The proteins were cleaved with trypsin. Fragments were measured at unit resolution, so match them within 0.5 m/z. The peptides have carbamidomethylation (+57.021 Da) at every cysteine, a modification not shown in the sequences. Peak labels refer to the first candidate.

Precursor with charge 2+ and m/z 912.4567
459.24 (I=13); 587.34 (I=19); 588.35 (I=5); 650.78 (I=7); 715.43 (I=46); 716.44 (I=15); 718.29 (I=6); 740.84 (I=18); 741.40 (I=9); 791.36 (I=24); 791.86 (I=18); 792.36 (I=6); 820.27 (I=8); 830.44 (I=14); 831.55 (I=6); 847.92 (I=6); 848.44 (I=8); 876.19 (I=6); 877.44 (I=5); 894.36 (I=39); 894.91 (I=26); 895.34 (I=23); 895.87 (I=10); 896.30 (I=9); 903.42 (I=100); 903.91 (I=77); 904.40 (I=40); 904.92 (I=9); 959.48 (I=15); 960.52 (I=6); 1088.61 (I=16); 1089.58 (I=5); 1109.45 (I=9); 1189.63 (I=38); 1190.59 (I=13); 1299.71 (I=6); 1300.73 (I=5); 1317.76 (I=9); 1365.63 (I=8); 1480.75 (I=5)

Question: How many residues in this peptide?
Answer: It has 15 residues.

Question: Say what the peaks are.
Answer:
903.42 → precursor-H2O^2
715.43 → y6
1189.63 → y10
791.36 → y13^2
587.34 → y5
740.84 → y12^2 or b12^2
1088.61 → y9
959.48 → y8
716.44 → y6 iso1
830.44 → y7
459.24 → y4
1190.59 → y10 iso1
1109.45 → b9
1317.76 → y11
1365.63 → b11
960.52 → y8 iso1
847.92 → y14^2
831.55 → y7 iso1
718.29 → b6-H2O
1299.71 → y11-H2O
588.35 → y5 iso1
1300.73 → y11-H2O iso1
1480.75 → y12
1089.58 → y9 iso1

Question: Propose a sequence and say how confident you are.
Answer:
  ELTYQTEEDKKNVAR: 0.99

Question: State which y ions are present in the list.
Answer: y4, y5, y6, y7, y8, y9, y10, y11, y12, y13 and y14.

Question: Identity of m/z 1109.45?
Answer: mz=1109.45; ion=b9; description=the first 9 residues (ELTYQTEED), charge 1+

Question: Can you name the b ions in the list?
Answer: b9 and b11.